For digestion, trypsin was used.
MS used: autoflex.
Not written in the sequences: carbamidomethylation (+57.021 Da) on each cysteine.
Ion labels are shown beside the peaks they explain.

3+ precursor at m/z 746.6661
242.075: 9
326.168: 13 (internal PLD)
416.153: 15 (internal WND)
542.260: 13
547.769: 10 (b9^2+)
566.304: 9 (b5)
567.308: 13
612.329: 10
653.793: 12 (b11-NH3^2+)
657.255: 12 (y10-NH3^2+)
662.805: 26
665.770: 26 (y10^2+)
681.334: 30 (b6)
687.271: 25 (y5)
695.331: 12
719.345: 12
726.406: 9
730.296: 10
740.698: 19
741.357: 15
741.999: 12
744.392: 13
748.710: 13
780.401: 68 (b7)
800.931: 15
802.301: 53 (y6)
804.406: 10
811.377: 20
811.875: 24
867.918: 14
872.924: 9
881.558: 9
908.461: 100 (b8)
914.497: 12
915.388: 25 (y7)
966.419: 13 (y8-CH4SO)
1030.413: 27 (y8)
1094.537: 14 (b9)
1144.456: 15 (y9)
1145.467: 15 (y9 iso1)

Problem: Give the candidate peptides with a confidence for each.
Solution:
1. AHFPLDVQWNDLDYM(+15.99)DSR (prob. 0.99)

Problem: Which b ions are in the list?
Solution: b5, b6, b7, b8 and b9.

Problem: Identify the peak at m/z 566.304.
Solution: m/z 566.304 = b5; the first 5 residues (AHFPL), charge 1+.

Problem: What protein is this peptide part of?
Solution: Lysosomal alpha-glucosidase (GAA, P10253), residues 394 to 411.